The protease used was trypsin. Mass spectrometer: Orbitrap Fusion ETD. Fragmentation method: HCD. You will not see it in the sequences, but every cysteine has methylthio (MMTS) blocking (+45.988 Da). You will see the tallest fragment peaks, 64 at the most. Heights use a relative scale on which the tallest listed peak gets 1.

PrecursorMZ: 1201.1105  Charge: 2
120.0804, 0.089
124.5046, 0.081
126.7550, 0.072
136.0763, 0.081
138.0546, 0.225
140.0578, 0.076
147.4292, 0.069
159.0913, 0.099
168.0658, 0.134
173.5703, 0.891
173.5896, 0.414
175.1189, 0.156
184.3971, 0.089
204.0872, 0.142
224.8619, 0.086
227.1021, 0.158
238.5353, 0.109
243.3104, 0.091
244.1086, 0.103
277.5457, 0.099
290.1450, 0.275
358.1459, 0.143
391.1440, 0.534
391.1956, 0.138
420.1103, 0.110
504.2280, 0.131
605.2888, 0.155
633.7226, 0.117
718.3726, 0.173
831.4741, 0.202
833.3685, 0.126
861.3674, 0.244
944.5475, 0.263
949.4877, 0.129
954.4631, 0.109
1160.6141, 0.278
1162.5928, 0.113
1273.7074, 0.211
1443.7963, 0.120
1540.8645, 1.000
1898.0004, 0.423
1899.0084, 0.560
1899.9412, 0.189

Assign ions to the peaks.
159.0913 is imm W | 175.1189 is y1 | 227.1021 is PE internal | 244.1086 is b2 | 290.1450 is y2 | 358.1459 is PEM internal | 391.1440 is b3 | 504.2280 is b4 | 605.2888 is y5 | 718.3726 is y6 | 833.3685 is a7 | 861.3674 is b7 | 944.5475 is y8 | 949.4877 is y17++ | 1160.6141 is y10 | 1273.7074 is y11 | 1443.7963 is y13 | 1540.8645 is y14 | 1898.0004 is y17 | 1899.0084 is y17 isotope

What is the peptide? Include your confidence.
{"GWM[Oxidation]LPEMPGLITDILLSLDDR": "99%"}

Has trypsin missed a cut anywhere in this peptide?
It has none.

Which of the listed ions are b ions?
b2, b3, b4 and b7.